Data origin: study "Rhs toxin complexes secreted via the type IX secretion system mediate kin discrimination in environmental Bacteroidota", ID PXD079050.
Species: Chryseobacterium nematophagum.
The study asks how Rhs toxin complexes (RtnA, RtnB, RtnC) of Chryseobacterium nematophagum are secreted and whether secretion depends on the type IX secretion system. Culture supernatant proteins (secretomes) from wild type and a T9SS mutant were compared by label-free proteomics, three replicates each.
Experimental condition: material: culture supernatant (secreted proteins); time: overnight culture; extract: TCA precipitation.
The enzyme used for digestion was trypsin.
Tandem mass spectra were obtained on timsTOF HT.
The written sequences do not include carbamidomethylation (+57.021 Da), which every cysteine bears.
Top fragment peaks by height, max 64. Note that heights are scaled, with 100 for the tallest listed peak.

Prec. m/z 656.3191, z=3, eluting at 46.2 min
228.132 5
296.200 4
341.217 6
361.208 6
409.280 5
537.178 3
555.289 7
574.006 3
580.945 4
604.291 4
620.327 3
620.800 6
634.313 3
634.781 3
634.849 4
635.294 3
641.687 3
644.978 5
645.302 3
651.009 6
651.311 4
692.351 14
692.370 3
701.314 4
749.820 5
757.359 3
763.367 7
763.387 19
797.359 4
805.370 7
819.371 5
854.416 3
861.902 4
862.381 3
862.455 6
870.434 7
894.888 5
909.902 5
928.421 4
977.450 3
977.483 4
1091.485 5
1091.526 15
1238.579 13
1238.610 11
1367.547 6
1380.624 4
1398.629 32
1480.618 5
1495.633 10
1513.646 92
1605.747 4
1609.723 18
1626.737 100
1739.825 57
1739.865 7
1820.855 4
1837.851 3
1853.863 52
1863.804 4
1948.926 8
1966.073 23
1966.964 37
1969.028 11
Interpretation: INILDCFNDVAHGHVDK
Estimated probability: 99%
Chemical formula: C85H131N25O27S | Mass error: -0.6 ppm | Cleavages seen: 14 of 16 | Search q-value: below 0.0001
Fragment annotation: b2 (228.132), b3 (341.217), y3 (361.208), int DCFN (537.178), y5 (555.289), y6 (692.351), y7 (763.387), y14-NH3 2+ (805.370), y15-NH3 2+ (861.902), y8 (862.455), y9 (977.483), y10 (1091.526), y11 (1238.579), y12-H2O (1380.624), y12 (1398.629), y13-H2O (1495.633), y13 (1513.646), y14-NH3 (1609.723), y14 (1626.737), y15 (1739.825), b16 (1820.855), y16 (1853.863)